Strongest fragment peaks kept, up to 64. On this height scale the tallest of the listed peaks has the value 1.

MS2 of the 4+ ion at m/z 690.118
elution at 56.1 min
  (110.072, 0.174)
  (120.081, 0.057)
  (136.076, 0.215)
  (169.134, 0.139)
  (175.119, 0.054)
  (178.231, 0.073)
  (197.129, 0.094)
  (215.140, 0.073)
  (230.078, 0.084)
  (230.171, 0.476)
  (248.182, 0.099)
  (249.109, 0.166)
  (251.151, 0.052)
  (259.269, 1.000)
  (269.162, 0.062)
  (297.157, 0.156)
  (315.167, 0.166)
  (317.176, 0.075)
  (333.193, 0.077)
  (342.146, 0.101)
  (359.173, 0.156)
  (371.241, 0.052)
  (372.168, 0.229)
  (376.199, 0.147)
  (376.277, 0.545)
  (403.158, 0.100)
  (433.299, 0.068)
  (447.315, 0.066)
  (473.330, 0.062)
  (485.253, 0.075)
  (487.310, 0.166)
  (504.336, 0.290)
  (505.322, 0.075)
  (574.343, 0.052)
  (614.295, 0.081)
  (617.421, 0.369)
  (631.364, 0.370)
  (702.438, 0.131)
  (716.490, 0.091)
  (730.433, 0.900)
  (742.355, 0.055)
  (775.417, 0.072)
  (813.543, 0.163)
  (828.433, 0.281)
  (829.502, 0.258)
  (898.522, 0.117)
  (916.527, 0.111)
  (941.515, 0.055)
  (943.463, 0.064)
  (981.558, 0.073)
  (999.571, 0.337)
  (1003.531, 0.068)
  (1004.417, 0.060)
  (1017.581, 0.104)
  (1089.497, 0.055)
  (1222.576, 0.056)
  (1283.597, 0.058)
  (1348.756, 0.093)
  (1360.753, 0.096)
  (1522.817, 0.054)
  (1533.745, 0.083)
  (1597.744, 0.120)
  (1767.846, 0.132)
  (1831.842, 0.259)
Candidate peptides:
- YAHLEQM[+15.9949]DPK[+229.1629]EEDIPVLQK[+229.1629] (confidence 0.99)
Modifications: oxidation on M7, a TMT 6/10/11-plex tag on K10 and a TMT 6/10/11-plex tag on K19; Calculated mass: 2756.4461 Da; Matched intensity: 36%; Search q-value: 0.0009
Peak identities:
  (110.072, 0.174) imm(H)
  (120.081, 0.057) ?
  (136.076, 0.215) imm(Y)
  (169.134, 0.139) ?
  (175.119, 0.054) ?
  (178.231, 0.073) ?
  (197.129, 0.094) ?
  (215.140, 0.073) ?
  (230.078, 0.084) ?
  (230.171, 0.476) intact tag
  (248.182, 0.099) ?
  (249.109, 0.166) ?
  (251.151, 0.052) ?
  (259.269, 1.000) ?
  (269.162, 0.062) ?
  (297.157, 0.156) ?
  (315.167, 0.166) ?
  (317.176, 0.075) ?
  (333.193, 0.077) ?
  (342.146, 0.101) ?
  (359.173, 0.156) ?
  (371.241, 0.052) ?
  (372.168, 0.229) b(3)
  (376.199, 0.147) ?
  (376.277, 0.545) y(1)
  (403.158, 0.100) ?
  (433.299, 0.068) ?
  (447.315, 0.066) ?
  (473.330, 0.062) ?
  (485.253, 0.075) b(4)
  (487.310, 0.166) y(2)-17
  (504.336, 0.290) y(2)
  (505.322, 0.075) ?
  (574.343, 0.052) ?
  (614.295, 0.081) b(5)
  (617.421, 0.369) y(3)
  (631.364, 0.370) ?
  (702.438, 0.131) ?
  (716.490, 0.091) y(4)
  (730.433, 0.900) ?
  (742.355, 0.055) b(6)
  (775.417, 0.072) ?
  (813.543, 0.163) y(5)
  (828.433, 0.281) int(PK[+229.1629]EED)
  (829.502, 0.258) ?
  (898.522, 0.117) ?
  (916.527, 0.111) ?
  (941.515, 0.055) int(PK[+229.1629]EEDI)
  (943.463, 0.064) ?
  (981.558, 0.073) ?
  (999.571, 0.337) ?
  (1003.531, 0.068) ?
  (1004.417, 0.060) b(8)
  (1017.581, 0.104) ?
  (1089.497, 0.055) ?
  (1222.576, 0.056) ?
  (1283.597, 0.058) ?
  (1348.756, 0.093) ?
  (1360.753, 0.096) ?
  (1522.817, 0.054) ?
  (1533.745, 0.083) ?
  (1597.744, 0.120) ?
  (1767.846, 0.132) b(13)-64
  (1831.842, 0.259) b(13)

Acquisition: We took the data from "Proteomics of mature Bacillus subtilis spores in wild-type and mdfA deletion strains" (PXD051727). The sample was prepared from Bacillus subtilis PY79. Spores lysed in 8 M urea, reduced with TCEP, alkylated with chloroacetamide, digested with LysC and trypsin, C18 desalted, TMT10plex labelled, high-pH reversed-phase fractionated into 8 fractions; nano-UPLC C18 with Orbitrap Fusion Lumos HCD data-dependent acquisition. The sample: strain: PY79; material: mature spores; extract: high pH reversed-phase peptide fraction; fraction: 1. The peptides result from digestion with trypsin.